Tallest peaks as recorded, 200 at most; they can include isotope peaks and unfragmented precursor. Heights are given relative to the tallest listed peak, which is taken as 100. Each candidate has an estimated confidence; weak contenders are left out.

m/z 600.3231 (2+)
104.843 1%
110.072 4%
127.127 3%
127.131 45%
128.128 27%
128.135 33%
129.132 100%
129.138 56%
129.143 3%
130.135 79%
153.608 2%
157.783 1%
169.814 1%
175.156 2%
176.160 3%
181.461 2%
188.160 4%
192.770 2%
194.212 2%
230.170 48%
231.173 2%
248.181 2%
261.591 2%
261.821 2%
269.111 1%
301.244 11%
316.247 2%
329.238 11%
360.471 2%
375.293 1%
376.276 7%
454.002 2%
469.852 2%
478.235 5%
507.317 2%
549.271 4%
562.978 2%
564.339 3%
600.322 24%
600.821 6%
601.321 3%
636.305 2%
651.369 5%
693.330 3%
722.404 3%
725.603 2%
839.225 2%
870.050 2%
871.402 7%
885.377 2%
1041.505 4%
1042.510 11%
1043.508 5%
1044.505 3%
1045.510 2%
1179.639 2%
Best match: (tmt)-VC(mmts)ASGMK(tmt)
Assignment confidence: 99%
Next best: none in contention
Modifications: a TMT 6/10/11-plex tag on the N-terminus, methylthio (MMTS) blocking on C2 and a TMT 6/10/11-plex tag on K7
Calculated monoisotopic mass: 1198.6278 Da
Precursor error: +3.2 ppm
Bond coverage: 6 of 6
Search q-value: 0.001
From protein: Acetyl-CoA acetyltransferase, mitochondrial (ACAT1, G1SIJ2)
Protein positions: 125-131
Organism: Oryctolagus cuniculus
Precursor neutral mass: 1198.632 Da
Interpreted peaks: {"129.132": "reporter ion", "130.135": "reporter ion", "129.138": "reporter ion", "230.170": "tag ion", "127.131": "reporter ion", "128.135": "reporter ion", "128.128": "reporter ion", "600.322": "p^2", "301.244": "a1", "329.238": "b1", "376.276": "y1", "871.402": "y6", "600.821": "p^2 M+1", "478.235": "b2", "651.369": "y4", "549.271": "b3", "601.321": "p^2 M+2", "564.339": "y3", "127.127": "reporter ion", "129.143": "reporter ion", "693.330": "b5", "722.404": "y5", "636.305": "b4", "231.173": "tag ion M+1", "507.317": "y2"}

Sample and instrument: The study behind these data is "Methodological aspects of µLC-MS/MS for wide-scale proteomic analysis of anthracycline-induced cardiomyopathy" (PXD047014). Source species: Oryctolagus cuniculus. The study tests whether microflow LC-MS/MS can replace nanoflow LC-MS/MS for deep TMT-based proteomics, applied to rabbit left ventricular myocardium from severe daunorubicin-induced cardiomyopathy. Three daunorubicin-treated and three saline control rabbits were TMT-labelled, pooled, and analysed after 1D or 2D (high-pH fractionation) separation. Experimental condition: strain: New Zealand White; material: left ventricular myocardium; tmt channels: daunorubicin-treated and saline control, 3 animals each. Protein cleavage by trypsin. Instrument: Q Exactive (fragmentation by HCD).